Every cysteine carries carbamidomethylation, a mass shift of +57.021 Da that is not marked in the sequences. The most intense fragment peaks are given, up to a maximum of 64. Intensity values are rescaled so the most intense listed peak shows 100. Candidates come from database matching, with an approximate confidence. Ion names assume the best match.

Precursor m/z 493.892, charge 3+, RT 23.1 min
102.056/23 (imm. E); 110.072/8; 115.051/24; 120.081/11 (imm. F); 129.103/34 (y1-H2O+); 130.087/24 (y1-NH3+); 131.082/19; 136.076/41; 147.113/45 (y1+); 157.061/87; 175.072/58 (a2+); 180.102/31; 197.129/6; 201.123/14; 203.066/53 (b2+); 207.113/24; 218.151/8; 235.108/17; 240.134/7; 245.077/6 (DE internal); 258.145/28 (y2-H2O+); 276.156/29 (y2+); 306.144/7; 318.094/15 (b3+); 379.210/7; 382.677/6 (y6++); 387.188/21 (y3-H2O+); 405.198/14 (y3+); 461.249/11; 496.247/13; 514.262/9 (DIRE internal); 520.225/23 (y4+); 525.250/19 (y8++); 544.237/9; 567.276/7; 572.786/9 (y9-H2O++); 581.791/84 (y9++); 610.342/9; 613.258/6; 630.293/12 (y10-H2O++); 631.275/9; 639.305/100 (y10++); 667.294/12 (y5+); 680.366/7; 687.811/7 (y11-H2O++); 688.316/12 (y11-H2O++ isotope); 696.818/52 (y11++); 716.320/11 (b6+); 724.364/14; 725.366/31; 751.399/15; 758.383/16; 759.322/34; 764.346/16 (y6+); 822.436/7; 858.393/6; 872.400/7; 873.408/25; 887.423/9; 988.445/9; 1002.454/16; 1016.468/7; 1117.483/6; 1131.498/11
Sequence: SDDIREPFDEEK
Probability correct: 99%
Modified residues: none | Formula: C62H94N16O26 | Share of listed intensity explained: 56% | Cleavages seen: 10 of 11 | Source protein: Transcriptional repressor NrdR (nrdR, Q7N0I7) | Organism: Photorhabdus laumondii | Neutral mass: 1478.654 Da | Order not shown by the fragments: R5-E6

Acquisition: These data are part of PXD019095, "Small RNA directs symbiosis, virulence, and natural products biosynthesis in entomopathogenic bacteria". Material from Photorhabdus laumondii was analysed. The protease here was trypsin. Acquired on Q Exactive.